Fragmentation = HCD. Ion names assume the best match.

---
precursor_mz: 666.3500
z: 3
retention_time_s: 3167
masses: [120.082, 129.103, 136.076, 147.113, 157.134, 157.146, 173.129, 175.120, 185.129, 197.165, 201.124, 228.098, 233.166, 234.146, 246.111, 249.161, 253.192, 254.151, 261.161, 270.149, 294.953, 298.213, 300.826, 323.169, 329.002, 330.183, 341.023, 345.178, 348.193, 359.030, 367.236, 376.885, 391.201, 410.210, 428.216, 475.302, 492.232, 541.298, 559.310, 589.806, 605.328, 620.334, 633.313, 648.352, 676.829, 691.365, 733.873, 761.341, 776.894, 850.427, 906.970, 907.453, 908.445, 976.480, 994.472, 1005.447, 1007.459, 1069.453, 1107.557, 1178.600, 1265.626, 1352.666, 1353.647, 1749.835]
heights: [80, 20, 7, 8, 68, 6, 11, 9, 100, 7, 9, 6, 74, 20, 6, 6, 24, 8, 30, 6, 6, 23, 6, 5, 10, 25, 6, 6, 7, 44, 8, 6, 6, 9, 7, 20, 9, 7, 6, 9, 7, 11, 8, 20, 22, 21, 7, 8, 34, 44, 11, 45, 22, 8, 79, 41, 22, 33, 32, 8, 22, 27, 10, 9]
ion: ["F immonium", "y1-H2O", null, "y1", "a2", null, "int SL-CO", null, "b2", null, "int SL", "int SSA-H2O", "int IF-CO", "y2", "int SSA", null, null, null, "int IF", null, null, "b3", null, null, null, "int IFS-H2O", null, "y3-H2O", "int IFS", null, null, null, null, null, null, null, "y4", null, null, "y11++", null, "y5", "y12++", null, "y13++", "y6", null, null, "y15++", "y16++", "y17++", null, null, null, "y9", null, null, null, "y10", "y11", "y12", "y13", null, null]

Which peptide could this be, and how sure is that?
IAIFSLSSALSSEAKEESK
Est. probability: 0.90

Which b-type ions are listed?
b2 and b3.

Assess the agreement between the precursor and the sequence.
Referenced to the computed m/z of 666.3528, the error is -4.1 ppm.

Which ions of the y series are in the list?
y1, y2, y4, y5, y6, y9, y10, y11, y12, y13, y15, y16 and y17.